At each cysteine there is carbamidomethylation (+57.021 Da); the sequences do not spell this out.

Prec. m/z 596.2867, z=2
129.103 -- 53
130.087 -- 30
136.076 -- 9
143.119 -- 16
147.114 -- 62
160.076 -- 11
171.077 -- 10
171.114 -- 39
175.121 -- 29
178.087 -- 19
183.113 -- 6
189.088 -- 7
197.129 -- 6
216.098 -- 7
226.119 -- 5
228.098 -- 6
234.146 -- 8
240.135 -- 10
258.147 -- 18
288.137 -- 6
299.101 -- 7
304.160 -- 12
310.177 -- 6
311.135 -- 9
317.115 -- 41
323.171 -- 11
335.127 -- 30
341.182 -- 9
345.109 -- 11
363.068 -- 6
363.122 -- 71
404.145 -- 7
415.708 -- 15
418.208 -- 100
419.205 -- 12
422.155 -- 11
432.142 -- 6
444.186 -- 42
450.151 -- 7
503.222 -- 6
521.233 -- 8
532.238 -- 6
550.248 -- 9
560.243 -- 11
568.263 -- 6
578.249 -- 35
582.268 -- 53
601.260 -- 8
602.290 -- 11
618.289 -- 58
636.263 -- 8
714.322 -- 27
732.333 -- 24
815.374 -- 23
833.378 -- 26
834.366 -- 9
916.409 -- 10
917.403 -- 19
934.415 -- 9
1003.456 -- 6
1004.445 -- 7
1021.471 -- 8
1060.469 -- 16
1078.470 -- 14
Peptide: LGSTTNP[+15.9949]SNER (tentative)
Matched peaks: 175.121 -> y1, 304.160 -> y2, 418.208 -> y3, 618.289 -> y5, 732.333 -> y6, 833.378 -> y7, 934.415 -> y8, 1021.471 -> y9, 1078.470 -> y10, 171.114 -> b2, 258.147 -> b3, 601.260 -> y5-NH3, 714.322 -> y6-H2O, 815.374 -> y7-H2O, 916.409 -> y8-H2O, 917.403 -> y8-NH3, 1003.456 -> y9-H2O, 1004.445 -> y9-NH3, 1060.469 -> y10-H2O, 240.135 -> b3-H2O, 341.182 -> b4-H2O, 143.119 -> a2, 171.077 -> int(ST-H2O), 189.088 -> int(ST), 216.098 -> int(TN), 228.098 -> int(NP[+15.9949])

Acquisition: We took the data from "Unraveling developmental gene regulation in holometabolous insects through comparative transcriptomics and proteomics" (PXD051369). Origin (species): Bombyx mori. Sample conditions: material: whole animal; time: egg, freshly laid (white); stage: egg. Proteolysis: trypsin. Instrument = Orbitrap Exploris 480; fragmentation = HCD.